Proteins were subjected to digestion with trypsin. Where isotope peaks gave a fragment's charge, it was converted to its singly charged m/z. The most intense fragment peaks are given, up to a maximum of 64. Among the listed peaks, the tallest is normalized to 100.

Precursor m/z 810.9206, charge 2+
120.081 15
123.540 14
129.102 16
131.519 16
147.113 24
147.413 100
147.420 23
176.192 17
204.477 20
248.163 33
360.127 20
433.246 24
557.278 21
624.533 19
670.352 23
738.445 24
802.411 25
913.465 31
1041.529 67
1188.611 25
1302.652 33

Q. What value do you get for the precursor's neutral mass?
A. The calculation (m/z − 1.00728) × 2 returns 1619.827 Da.

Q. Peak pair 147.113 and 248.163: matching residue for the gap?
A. The gap is 101.050, which matches threonine (T), residue mass 101.048.

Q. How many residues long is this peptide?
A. Its length is 15 residues.

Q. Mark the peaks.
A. {"y(1)": 147.113, "y(2)": 248.163, "y(4)": 433.246, "b(5)": 557.278, "b(6)": 670.352, "b(9)": 913.465, "b(10)": 1041.529, "b(11)": 1188.611, "b(12)": 1302.652, "y(1)-H2O": 129.102, "precursor-NH3^2+": 802.411, "Imm-F": 120.081}

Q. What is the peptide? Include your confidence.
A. ARAEELATAQFNATK
Confidence: 0.99

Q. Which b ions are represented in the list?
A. b5, b6, b9, b10, b11 and b12.

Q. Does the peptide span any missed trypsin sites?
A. 1 (after R2).

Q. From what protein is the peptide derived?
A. Tight junction protein ZO-1 isoform X1 (LOC118277837, A0A9R0DGR8, Spodoptera frugiperda), residues 619 to 633 (shared; other genes: 2).

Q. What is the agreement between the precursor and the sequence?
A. The m/z calculates to 810.9206, so the error is -0.1 ppm.